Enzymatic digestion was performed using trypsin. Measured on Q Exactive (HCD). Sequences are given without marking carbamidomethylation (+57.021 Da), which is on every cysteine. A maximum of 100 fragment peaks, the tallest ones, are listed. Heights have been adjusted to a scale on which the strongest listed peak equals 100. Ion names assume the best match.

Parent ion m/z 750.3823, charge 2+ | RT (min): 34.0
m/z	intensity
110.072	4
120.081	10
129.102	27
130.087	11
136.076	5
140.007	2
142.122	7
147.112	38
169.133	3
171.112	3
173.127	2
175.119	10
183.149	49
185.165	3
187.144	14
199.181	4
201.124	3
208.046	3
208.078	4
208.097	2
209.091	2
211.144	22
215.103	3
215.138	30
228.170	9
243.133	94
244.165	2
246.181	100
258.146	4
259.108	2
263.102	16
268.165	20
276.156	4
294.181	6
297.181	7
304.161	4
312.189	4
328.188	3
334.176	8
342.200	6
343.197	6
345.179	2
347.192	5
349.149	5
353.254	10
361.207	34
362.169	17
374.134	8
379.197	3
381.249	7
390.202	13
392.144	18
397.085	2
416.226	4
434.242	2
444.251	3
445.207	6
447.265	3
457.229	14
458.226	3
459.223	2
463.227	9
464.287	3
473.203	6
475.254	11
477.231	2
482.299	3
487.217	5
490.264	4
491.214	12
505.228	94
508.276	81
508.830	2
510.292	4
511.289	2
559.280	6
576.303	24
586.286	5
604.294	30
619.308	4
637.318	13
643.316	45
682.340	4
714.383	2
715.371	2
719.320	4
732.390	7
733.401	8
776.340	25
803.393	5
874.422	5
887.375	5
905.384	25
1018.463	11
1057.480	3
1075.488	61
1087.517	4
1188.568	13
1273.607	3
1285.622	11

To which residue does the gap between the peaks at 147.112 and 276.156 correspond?
For a gap of 129.044, the match is glutamate (E), with residue mass 129.043.

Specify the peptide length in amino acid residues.
14 residues long.

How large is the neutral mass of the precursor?
The value is 1498.750 Da, the product of (m/z − 1.00728) and 2.

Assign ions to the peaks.
ion	m/z
y1 +K	147.112
y2 +E	276.156
y3 +A	347.192
y4 +Q	475.254
y5 +E	604.294
y6 +D	719.320
y7 +G	776.340
y8 +E	905.384
y9 +L	1018.463
y10 +G	1075.488
y11 +L	1188.568
y12 +P	1285.622
y12^2	643.316
b2 +LT	215.138
b3 +P	312.189
b5 +LG	482.299
y1-18	129.102
y1-17	130.087
y2-18	258.146
y4-17	458.226
y5-18	586.286
y8-18	887.375
y10-18	1057.480
b3-18	294.181
b5-18	464.287
a2	187.144
int PLG	268.165
int PLGL	381.249
int PLGLE	510.292

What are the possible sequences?
LTPLGLEGDEQAEK
Estimated confidence: confident

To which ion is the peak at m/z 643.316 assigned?
What appears at m/z 643.316 is y12^2, namely the last 12 residues (PLGLEGDEQAEK), charge 2+.

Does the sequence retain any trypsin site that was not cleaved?
None were missed.